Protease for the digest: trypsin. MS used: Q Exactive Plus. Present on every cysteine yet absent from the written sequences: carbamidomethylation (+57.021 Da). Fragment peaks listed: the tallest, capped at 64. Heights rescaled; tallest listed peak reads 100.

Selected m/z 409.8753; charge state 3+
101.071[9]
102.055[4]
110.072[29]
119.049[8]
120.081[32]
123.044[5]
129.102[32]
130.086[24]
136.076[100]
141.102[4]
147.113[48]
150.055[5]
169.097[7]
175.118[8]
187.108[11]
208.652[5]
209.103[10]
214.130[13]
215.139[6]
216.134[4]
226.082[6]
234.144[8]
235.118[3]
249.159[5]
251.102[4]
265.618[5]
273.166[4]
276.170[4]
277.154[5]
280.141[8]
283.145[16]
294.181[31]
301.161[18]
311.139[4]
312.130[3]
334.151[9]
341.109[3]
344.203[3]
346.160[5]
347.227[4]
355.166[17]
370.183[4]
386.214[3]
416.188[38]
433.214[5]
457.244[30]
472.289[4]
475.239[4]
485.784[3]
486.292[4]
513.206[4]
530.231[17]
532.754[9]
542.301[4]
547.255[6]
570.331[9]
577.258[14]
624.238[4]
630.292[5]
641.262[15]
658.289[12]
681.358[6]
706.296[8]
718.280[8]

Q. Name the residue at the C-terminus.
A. Lysine, symbol K.

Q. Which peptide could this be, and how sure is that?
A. RGSDNQLYFK, probability 99%

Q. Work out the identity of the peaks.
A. Imm-Q (101.071), Imm-F (120.081), y1-18 (129.102), y1-17 (130.086), Imm-Y (136.076), y1 (147.113), b2 (214.130), b5(2+) (265.618), a3 (273.166), y2-18 (276.170), y2-17 (277.154), internal-YF-28 (283.145), y2 (294.181), b3 (301.161), internal-YF (311.139), b4 (416.188), y3 (457.244), b5-17 (513.206), b5 (530.231), y4 (570.331), a6 (630.292), b6-17 (641.262), b6 (658.289), y5-17 (681.358)

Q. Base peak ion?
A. m/z 136.076, ion Imm-Y, the immonium ion of tyrosine.

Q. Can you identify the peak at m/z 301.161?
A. The signal at m/z 301.161 is annotated b3: the first 3 residues (RGS), charge 1+.

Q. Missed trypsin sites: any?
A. The number of missed sites is 1: after R1.

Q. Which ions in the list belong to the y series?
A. y1, y2, y3 and y4.